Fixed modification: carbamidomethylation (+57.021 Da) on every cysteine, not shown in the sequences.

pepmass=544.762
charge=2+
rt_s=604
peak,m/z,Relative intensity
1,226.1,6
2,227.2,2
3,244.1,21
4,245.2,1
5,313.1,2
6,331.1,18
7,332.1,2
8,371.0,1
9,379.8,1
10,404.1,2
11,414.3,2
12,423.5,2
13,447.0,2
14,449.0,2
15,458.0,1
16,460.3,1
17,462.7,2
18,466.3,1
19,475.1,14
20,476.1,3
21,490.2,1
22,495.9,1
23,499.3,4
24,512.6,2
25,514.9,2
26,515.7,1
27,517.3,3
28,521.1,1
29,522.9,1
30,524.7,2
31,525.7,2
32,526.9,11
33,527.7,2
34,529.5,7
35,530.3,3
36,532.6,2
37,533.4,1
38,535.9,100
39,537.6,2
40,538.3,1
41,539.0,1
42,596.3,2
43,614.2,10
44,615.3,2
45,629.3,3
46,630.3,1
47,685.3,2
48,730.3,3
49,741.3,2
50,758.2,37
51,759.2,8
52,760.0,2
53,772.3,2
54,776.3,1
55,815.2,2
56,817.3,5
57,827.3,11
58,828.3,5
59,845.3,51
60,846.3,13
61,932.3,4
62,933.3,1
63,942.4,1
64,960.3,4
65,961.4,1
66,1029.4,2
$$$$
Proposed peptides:
1. RCSAPGESPK (confidence 0.99)
Molecular formula: C43H73N15O16S | Calculated monoisotopic mass: 1087.5080 Da | Explained intensity: 79% | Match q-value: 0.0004 | Neutral mass: 1087.509 Da | Stretches of unproven order: P9-K10
Identified fragments: y2+ +PK (244.1) | y3+ +S (331.1) | y5+ +GE (517.3) | y6+ +P (614.2) | y7+ +A (685.3) | y8+ +S (772.3) | y9+ +C (932.3) | b3+ +RCS (404.1) | b4+ +A (475.1) | b6+ +PG (629.3) | b7+ +E (758.2) | b8+ +S (845.3) | y2-H2O+ (226.1) | y5-H2O+ (499.3) | y6-H2O+ (596.3) | b8-H2O+ (827.3) | a7+ (730.3) | a8+ (817.3) | parent-H2O++ (535.9) | b4+ 13C (476.1) | y6+ 13C (615.3) | b6+ 13C (630.3) | b7+ 13C (759.2) | b8+ 13C (846.3) | y9+ 13C (933.3)

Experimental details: Recorded for this sample: run type: standard; material: synthetic tryptic peptide pool. Instrument: Orbitrap Fusion ETD; fragmentation: CID. Fragment masses are of low resolution, good to about 0.5 m/z. Sample: chemically synthesised peptides.